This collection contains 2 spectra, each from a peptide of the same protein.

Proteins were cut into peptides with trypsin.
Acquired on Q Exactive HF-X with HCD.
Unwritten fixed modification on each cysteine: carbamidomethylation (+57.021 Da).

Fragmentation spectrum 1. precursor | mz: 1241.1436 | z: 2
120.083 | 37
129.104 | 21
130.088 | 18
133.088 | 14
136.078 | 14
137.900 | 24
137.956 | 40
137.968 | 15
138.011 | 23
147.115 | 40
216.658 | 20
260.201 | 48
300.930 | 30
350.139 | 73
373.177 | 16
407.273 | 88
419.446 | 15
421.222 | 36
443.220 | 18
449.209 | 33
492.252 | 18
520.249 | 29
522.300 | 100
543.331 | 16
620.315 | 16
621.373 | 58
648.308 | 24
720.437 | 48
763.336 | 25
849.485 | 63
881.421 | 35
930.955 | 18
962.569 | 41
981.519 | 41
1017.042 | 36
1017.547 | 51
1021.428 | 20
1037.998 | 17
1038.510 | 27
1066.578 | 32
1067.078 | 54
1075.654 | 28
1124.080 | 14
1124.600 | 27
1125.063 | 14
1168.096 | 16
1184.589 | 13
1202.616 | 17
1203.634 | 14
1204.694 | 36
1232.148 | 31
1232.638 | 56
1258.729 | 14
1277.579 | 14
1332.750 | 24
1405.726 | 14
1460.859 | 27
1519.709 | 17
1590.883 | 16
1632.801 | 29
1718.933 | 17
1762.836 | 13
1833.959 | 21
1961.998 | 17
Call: FSDVAGADEEKQELIEVVDFLK
Confidence in the match: firm, 99%
Peaks accounted for: 522.300 is y4; 407.273 is y3; 350.139 is b3; 849.485 is y7; 621.373 is y5; 1232.638 is parent-NH3^2; 1067.078 is y19^2+i; 1017.547 is y18^2+i; 260.201 is y2; 720.437 is y6; 981.519 is y17^2; 962.569 is y8; 147.115 is y1; 120.083 is immonium F; 1204.694 is y10; 1017.042 is y18^2; 881.421 is b16^2; 449.209 is b4; 1066.578 is y19^2; 1232.148 is parent-H2O^2; 1632.801 is b15; 520.249 is b5; 1075.654 is y9; 1460.859 is y12; 763.336 is b8; 648.308 is b7; 1332.750 is y11; 1833.959 is y15; 129.104 is y1-H2O; 1021.428 is b10; 130.088 is y1-NH3; 930.955 is b17^2; 492.252 is a5; 443.220 is int(EVVD); 1718.933 is y14; 1519.709 is b14; 1037.998 is b19^2; 373.177 is int(SDVA); 1168.096 is b21^2; 620.315 is a7; 1277.579 is b12; 1124.080 is y20^2

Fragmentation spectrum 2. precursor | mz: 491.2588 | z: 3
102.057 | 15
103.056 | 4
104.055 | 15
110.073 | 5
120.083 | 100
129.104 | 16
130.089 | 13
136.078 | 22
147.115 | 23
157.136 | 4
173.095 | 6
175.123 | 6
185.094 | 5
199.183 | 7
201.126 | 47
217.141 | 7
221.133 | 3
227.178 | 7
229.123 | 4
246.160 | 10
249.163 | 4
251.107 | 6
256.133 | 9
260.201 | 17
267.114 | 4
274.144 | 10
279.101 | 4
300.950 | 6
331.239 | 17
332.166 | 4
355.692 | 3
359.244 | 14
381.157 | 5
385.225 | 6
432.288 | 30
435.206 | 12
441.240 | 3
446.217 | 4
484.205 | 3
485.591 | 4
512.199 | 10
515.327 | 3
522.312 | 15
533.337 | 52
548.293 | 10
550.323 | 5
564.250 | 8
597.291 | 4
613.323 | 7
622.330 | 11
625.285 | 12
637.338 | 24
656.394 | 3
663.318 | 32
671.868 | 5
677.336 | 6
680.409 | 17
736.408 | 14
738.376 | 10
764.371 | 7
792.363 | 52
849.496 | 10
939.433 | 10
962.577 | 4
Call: DIRYDEFTTALK
Confidence in the match: firm, 99%
Peaks accounted for: 120.083 is immonium F; 792.363 is b6; 533.337 is y5; 201.126 is a2; 663.318 is b5; 432.288 is y4; 147.115 is y1; 136.078 is immonium Y; 260.201 is y2; 680.409 is y6; 331.239 is y3; 129.104 is y1-H2O; 102.057 is immonium E; 130.089 is y1-NH3; 435.206 is int(RYD); 622.330 is y10^2; 548.293 is b4; 274.144 is int(TTA); 939.433 is b7; 256.133 is int(TTA-H2O); 564.250 is int(RYDE); 764.371 is a6; 613.323 is y10-H2O^2; 173.095 is int(TA); 385.225 is b3; 251.107 is int(YD-CO); 229.123 is b2; 279.101 is int(YD); 332.166 is b5^2; 515.327 is y5-H2O
Likely also present: MNEHILVDYIAR [z=3] - 175.123 is y1; 246.160 is y2; 359.244 is y3; 512.199 is b4; 522.312 is y4; 625.285 is b5; 637.338 is y5; 736.408 is y6; 738.376 is b6; 849.496 is y7; 962.577 is y8

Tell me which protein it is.
ATP-dependent zinc metalloprotease FtsH (ftsH, A0A1D2KGM4, Brochothrix thermosphacta).

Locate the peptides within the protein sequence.
DIRYDEFTTALK (34-45), FSDVAGADEEKQELIEVVDFLK (171-192).

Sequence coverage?
5% coverage, from 34 of 676 residues.